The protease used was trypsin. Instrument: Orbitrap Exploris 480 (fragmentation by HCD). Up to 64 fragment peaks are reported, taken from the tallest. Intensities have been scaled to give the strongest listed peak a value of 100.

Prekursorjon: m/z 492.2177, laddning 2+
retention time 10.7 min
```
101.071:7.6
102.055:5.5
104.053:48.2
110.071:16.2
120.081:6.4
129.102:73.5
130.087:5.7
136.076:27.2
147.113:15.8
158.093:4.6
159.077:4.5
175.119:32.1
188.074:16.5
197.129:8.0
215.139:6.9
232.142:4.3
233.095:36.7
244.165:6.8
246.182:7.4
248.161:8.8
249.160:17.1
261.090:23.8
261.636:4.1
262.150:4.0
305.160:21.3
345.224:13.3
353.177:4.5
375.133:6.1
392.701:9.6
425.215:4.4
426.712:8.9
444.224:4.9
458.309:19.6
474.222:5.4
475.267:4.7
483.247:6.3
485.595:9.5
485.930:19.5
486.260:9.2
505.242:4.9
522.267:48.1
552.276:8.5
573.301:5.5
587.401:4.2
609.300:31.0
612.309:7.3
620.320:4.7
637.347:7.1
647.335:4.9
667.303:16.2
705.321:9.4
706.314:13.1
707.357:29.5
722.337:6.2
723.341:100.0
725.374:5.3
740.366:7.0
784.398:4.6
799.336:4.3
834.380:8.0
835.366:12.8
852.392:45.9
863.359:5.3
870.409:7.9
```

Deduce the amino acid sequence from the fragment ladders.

The precursor at m/z 492.2177, charge 2+, has a neutral mass of 982.421 Da.

y series, reading in from the C-terminus, initial value water plus a proton (19.018):
y1 175.119: +156.101 = R
y2 262.150: +87.031 = S
y3 425.215: +163.065 = Y
y4 522.267: +97.052 = P
y5 609.300: +87.033 = S
y6 723.341: +114.041 = N
y7 852.392: +129.051 = E
Gap from the last y ion to MH+: 131.04 = M

Here is the b series, read from the N-terminus and starting from a proton (1.007):
b2 261.090: +260.083 = perhaps E + M (order unknown)
b3 375.133: +114.043 = N

We match the spectrum to MENSPYSR, calculated mass 982.418 Da.

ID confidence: 99%
Assigned peaks: 102.055 E immonium | 104.053 M immonium | 136.076 Y immonium | 158.093 y1-NH3 | 175.119 y1 | 233.095 a2 | 261.090 b2 | 261.636 y4^2 | 262.150 y2 | 375.133 b3 | 425.215 y3 | 505.242 y4-NH3 | 522.267 y4 | 609.300 y5 | 706.314 y6-NH3 | 723.341 y6 | 834.380 y7-H2O | 852.392 y7